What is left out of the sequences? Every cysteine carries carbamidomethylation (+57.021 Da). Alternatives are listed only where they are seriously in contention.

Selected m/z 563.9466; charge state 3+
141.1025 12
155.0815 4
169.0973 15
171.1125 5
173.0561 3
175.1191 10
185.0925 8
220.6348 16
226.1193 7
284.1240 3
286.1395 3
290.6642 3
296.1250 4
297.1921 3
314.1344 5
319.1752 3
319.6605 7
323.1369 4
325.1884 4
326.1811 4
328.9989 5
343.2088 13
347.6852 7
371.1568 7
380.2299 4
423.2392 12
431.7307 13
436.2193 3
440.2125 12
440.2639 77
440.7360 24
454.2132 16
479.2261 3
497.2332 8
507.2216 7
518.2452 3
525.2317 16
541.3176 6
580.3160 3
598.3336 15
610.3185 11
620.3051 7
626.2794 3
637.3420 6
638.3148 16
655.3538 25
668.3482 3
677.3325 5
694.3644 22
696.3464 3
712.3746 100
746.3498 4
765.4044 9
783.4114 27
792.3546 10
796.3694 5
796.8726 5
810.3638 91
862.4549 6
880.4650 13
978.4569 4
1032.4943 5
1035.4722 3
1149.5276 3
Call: PSEGPGLGDPAGGGTPPAR [firm, 99%]
Mods: none; Molecular formula: C71H112N22O26; Precursor mass error: +3.6 ppm; Matched intensity: 90%; Bonds covered: 14 of 18; Source protein: Voltage-dependent L-type calcium channel subunit beta-1 (CACNB1, Q02641); Residues: 526-544; Organism: Homo sapiens
Assignments: [(175.12, "y1"), (343.21, "y3"), (440.26, "y4"), (220.63, "y4^2"), (598.33, "y6"), (655.35, "y7"), (712.37, "y8"), (783.41, "y9"), (880.47, "y10"), (440.74, "y10^2"), (185.09, "b2"), (314.13, "b3"), (371.16, "b4"), (525.23, "b6"), (638.31, "b7"), (810.36, "b9"), (978.46, "b11"), (1035.47, "b12"), (1149.53, "b14"), (326.18, "y3-NH3"), (423.24, "y4-NH3"), (580.32, "y6-H2O"), (290.66, "y6-H2O^2"), (637.34, "y7-H2O"), (319.18, "y7-H2O^2"), (694.36, "y8-H2O"), (347.69, "y8-H2O^2"), (765.40, "y9-H2O"), (862.45, "y10-H2O"), (431.73, "y10-H2O^2"), (518.25, "y12-NH3^2"), (296.13, "b3-H2O"), (507.22, "b6-H2O"), (620.31, "b7-H2O"), (677.33, "b8-H2O"), (792.35, "b9-H2O"), (286.14, "a3"), (497.23, "a6"), (610.32, "a7"), (141.10, "int(PA-CO)"), (155.08, "int(GP)"), (169.10, "int(PA)"), (171.11, "int(GL)"), (173.06, "int(GD)"), (226.12, "int(PAG)"), (284.12, "int(EGP)"), (325.19, "int(GPGL)"), (440.21, "int(PGLGD)")]

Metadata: The sample originates from Homo sapiens. MS2 fragmentation method: HCD.